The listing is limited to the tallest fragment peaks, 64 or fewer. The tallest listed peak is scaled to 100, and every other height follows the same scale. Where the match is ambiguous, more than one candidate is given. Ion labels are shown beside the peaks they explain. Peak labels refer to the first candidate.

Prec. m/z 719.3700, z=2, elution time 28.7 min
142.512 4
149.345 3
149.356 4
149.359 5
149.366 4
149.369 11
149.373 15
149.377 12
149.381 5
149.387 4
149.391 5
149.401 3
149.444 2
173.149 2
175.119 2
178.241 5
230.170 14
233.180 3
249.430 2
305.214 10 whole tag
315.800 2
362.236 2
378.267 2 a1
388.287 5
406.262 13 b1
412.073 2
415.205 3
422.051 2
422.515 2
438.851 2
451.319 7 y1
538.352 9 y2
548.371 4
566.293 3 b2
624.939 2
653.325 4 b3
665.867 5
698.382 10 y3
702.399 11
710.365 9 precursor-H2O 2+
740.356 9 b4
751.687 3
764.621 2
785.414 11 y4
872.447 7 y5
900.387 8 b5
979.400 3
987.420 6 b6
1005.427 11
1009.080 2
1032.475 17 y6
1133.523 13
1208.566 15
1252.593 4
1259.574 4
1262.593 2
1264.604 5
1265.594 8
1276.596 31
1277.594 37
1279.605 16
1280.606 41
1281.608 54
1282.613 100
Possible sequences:
* [TMTpro]-TC[Carbamidomethyl]SSC[Carbamidomethyl]SK[TMTpro] (firm, 99%)
Modifications: a TMTpro tag on the N-terminus, carbamidomethylation on C2, carbamidomethylation on C5 and a TMTpro tag on K7 | Elemental formula: C45[13C]14H102N12[15N]4O20S2 | Error: +0.4 ppm | Bonds covered: 6 of 6 | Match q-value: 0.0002 | Observed mass: 1436.725 Da | Order not shown by the fragments: none

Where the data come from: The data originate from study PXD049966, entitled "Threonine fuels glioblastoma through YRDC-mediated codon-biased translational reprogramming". The origin of the sample is Homo sapiens. Sample details: strain: GSC456; material: glioblastoma stem cells; health: glioblastoma; fraction: 04. The protein sample was treated with trypsin for digestion. The fragmentation method was HCD, and the measurements were made on Orbitrap Fusion Lumos.